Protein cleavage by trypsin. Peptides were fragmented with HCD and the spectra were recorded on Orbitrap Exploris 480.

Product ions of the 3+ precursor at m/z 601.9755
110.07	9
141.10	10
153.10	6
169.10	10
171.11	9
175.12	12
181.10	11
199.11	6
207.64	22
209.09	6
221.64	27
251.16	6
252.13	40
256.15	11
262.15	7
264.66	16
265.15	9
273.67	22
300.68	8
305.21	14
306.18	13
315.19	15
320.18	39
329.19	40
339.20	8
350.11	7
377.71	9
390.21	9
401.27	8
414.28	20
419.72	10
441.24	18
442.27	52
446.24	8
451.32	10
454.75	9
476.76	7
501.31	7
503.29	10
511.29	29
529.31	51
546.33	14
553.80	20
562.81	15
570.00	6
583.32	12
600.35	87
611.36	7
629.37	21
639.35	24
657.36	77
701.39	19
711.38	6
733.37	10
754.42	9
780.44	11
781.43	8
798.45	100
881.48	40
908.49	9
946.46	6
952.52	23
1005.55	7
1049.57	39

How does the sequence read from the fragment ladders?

Charge 3+ and m/z 601.9755 put the neutral mass of the precursor at 1802.905 Da.

The y series goes from the C-terminus, and its starting value is water plus a proton (19.018):
y1 175.12: +156.10 = R
y2 262.15: +87.03 = S
y3 390.21: +128.06 = Q
y4 503.29: +113.08 = L/I
y5 600.35: +97.06 = P
y6 701.39: +101.04 = T
y7 798.45: +97.06 = P
The last y ion falls 1005.46 short of MH+, which corresponds to a gap (residues unknown)

b series, read from the N-terminus, beginning at a proton (1.007):
b1 442.27: +441.26 = H with the terminal +304.21
b2 529.31: +87.04 = S
b3 657.36: +128.05 = Q
b4 754.42: +97.06 = P

b 754.42 plus y 798.45 differs from the neutral mass plus two protons by 252.05 = a gap (residues unknown)

Result: [TMTpro]-HSQP[252.05 Da]PTPLQSR, incomplete where a mass is shown. L is written for L/I.

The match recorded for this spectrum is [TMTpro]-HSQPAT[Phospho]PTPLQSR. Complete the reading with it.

252.05 Da is AT[Phospho], whose residues add up to 252.051.
The peptide's calculated mass is 1802.900 Da.

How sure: 99%
Ions assigned: 798.45 -> y7+; 600.35 -> y5+; 657.36 -> b3+; 442.27 -> b1+; 529.31 -> b2+; 329.19 -> b3++; 881.48 -> y8-H3PO4+; 1049.57 -> y10-H3PO4+; 320.18 -> b3-H2O++; 511.29 -> b2-H2O+; 221.64 -> b1++; 639.35 -> b3-H2O+; 952.52 -> y9-H3PO4+; 629.37 -> a3+; 414.28 -> a1+; 553.80 -> b8-H3PO4++; 701.39 -> y6+; 441.24 -> y8-H3PO4++; 305.21 -> whole tag; 583.32 -> y5-NH3+; 175.12 -> y1+; 256.15 -> b2-H2O++; 181.10 -> internal PT-H2O; 780.44 -> y7-H2O+; 141.10 -> internal PA-CO; 503.29 -> y4+; 169.10 -> internal PA; 454.75 -> b6-H3PO4++; 265.15 -> b2++; 754.42 -> b4+; 110.07 -> imm H; 171.11 -> internal PT-CO; 908.49 -> b6-H3PO4+; 377.71 -> b4++; 390.21 -> y3+; 300.68 -> y5++; 339.20 -> internal PLQ; 476.76 -> y9-H3PO4++; 501.31 -> a2+; 350.11 -> internal PAT[Phospho]; 262.15 -> y2+; 1005.55 -> b7-H3PO4+; 199.11 -> internal PT